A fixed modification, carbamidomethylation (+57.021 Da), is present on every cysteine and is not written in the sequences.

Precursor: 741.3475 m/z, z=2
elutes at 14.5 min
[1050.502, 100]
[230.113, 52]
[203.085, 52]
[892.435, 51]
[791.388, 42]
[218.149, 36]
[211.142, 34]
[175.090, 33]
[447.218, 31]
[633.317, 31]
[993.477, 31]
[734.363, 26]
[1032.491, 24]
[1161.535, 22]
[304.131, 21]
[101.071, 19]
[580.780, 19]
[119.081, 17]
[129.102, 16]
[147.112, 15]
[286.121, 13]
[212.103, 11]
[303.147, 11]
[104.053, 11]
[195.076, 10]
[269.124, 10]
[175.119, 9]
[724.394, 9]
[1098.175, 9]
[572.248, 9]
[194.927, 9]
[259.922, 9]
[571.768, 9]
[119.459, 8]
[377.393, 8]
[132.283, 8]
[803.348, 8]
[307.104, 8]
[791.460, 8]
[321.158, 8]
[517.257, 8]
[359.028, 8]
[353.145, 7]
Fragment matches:
| m/z | ion |
|---|---|
| 147.112 | y1 |
| 218.149 | y2 |
| 447.218 | y4 |
| 633.317 | y6 |
| 734.363 | y7 |
| 791.388 | y8 |
| 892.435 | y9 |
| 993.477 | y10 |
| 1050.502 | y11 |
| 203.085 | b2 |
| 304.131 | b3 |
| 129.102 | y1-H2O |
| 1032.491 | y11-H2O |
| 1161.535 | y12-NH3 |
| 580.780 | y12-H2O^2+ |
| 286.121 | b3-H2O |
| 572.248 | b6-H2O |
| 175.090 | a2 |
| 212.103 | int. TQ-H2O |
| 230.113 | int. TQ |
| 101.071 | immonium Q |
| 104.053 | immonium M |
Possible sequences:
#1 MATQGTTGTSVNDAK (prob. 99%)
PTMs: none | Precursor mass error: -1.6 ppm | Intensity explained: 75% | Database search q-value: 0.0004 | Measured neutral mass: 1480.680 Da

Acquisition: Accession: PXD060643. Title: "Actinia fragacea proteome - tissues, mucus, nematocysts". Sampled organism(s): Actinia fragacea. Experimental condition: material: nematocysts; extract: SDT buffer protein extract, trypsin digest. The proteins underwent trypsin digestion. Spectrometer: Q Exactive HF.